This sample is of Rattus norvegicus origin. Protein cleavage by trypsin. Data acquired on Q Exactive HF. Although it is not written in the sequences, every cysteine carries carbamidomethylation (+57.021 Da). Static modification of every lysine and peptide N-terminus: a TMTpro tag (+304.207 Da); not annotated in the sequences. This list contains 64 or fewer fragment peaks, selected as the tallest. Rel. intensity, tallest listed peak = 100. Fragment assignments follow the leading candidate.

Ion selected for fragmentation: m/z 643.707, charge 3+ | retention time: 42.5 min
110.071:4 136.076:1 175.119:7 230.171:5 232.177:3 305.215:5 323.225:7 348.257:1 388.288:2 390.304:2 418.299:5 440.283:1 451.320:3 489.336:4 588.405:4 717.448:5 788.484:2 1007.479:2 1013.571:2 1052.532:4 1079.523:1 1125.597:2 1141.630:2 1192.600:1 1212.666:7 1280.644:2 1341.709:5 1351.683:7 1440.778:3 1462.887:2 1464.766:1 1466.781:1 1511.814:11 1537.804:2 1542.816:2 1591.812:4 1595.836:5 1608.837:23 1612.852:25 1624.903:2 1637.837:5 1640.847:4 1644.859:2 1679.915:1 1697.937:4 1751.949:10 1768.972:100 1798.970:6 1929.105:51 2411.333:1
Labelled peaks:
| m/z | ion |
|---|---|
| 175.119 | y1 |
| 1013.571 | y5 |
| 1141.630 | y6 |
| 1212.666 | y7 |
| 1341.709 | y8 |
| 1440.778 | y9 |
| 1511.814 | y10 |
| 418.299 | b1 |
| 489.336 | b2 |
| 588.405 | b3 |
| 717.448 | b4 |
| 788.484 | b5 |
| 1462.887 | b8 |
| 390.304 | a1 |
| 1929.105 | p |
| 136.076 | imm. Y |
| 305.215 | tag ion |
Peptide: IAVEAQNKYER
Certainty: 0.99
PTMs: only the fixed ones | Explained intensity: 33% | Bonds covered: 8 of 10 | Source protein: Nucleoprotein TPR (Tpr, F1MA98) | Precursor neutral mass: 1928.099 Da | Order not fixed by the main ion series: N7-K8, Y9-E10